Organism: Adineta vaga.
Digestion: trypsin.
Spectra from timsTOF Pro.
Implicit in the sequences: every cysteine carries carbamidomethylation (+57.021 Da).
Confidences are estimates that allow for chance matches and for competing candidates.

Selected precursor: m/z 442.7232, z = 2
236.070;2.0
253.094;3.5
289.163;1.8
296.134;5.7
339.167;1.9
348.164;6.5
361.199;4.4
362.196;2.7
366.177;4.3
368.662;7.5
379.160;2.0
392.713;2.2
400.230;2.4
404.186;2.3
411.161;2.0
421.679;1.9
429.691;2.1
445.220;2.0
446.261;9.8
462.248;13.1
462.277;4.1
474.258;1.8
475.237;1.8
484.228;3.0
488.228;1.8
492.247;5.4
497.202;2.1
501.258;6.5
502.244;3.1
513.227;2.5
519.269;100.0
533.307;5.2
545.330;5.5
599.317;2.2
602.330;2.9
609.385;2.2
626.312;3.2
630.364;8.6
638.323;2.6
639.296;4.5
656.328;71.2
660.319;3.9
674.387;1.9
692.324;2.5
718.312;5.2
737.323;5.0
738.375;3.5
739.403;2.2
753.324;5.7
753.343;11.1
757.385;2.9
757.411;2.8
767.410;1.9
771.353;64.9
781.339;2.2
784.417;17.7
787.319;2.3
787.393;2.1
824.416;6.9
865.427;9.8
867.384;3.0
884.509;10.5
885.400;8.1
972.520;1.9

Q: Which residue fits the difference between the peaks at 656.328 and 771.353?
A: A gap of 115.025 fits aspartate (D), residue mass 115.027.

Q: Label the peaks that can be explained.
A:
m/z 253.094: DH internal
m/z 296.134: HGT internal
m/z 348.164: b3-H2O
m/z 361.199: y2
m/z 366.177: b3
m/z 411.161: DHGT internal
m/z 445.220: y3-NH3
m/z 462.248: y3
m/z 501.258: y4-H2O
m/z 502.244: y4-NH3
m/z 519.269: y4
m/z 638.323: y5-H2O
m/z 639.296: y5-NH3
m/z 656.328: y5
m/z 692.324: b6-H2O
m/z 753.343: y6-H2O
m/z 771.353: y6

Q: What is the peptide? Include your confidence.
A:
#1 IDHGTWR, probability 99%

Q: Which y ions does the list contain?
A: y2, y3, y4, y5 and y6.

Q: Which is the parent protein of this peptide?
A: DNA damage-binding protein 1 (EDS130_LOCUS3390, A0A813VUB5, Adineta ricciae), residues 1094 to 1100; it is shared, with other genes numbering 8.

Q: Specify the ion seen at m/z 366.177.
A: Identity of m/z 366.177: b3 - the first 3 residues (IDH), charge 1+.

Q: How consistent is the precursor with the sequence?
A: The calculated m/z comes out at 442.7223, for an error of +2.0 ppm.